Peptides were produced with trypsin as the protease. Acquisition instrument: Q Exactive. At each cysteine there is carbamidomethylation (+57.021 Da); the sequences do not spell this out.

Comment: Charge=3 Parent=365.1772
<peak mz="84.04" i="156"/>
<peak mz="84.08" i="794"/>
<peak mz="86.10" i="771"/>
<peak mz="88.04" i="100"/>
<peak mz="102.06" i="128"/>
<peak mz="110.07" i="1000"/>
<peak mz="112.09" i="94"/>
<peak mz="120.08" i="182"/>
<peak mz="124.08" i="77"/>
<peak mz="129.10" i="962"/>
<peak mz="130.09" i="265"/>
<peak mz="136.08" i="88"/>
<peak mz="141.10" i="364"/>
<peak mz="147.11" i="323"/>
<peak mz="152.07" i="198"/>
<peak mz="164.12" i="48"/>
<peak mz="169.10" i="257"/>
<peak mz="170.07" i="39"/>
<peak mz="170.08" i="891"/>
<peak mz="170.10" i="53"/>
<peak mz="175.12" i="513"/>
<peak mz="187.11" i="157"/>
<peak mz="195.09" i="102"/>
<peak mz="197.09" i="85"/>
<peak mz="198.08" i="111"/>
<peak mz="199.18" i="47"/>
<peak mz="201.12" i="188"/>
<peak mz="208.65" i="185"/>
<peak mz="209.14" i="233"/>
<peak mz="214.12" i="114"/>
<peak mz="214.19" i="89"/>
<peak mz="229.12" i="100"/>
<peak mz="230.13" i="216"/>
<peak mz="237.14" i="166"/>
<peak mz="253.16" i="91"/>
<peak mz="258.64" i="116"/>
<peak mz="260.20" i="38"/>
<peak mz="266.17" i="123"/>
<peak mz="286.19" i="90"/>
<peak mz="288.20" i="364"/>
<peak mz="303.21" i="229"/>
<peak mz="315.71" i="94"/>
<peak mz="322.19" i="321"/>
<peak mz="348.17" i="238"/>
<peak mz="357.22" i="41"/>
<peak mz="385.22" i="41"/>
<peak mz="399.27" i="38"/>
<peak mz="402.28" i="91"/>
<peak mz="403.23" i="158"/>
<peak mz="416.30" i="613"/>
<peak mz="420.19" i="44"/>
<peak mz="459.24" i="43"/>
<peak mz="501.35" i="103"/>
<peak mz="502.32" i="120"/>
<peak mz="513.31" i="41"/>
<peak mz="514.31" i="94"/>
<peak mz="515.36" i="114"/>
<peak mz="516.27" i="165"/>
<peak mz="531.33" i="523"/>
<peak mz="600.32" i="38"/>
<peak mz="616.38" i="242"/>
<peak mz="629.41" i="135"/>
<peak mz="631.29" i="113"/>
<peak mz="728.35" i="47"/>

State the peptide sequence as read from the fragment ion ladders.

Charge 3+ and m/z 365.1772 put the neutral mass of the precursor at 1092.510 Da.

Beginning at water plus a proton (19.018), read the y ions from the C-terminus:
y1 175.12: +156.10 = R
y2 322.19: +147.07 = F
y3 459.24: +137.05 = H
y4 516.27: +57.03 = G
y5 631.29: +115.02 = D
y6 728.35: +97.06 = P
Delta (MH+ - last y): 365.17 = an unresolved gap

These steps get as far as [365.17 Da]PDGHFR, leaving the gaps open.

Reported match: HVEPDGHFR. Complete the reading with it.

The gap of 365.17 is HVE, calculated 365.170.
The peptide's calculated mass is 1092.510 Da.

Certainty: firm, 99%
Matched peaks: 110.07 = immonium H, 175.12 = y1, 322.19 = y2, 348.17 = b3-H2O, 209.14 = a2, 230.13 = y3++, 120.08 = immonium F, 237.14 = b2, 516.27 = y4, 84.04 = immonium E-H2O, 102.06 = immonium E, 258.64 = y4++, 631.29 = y5, 88.04 = immonium D, 112.09 = immonium R-NH3, 728.35 = y6, 420.19 = y7-H2O++, 459.24 = y3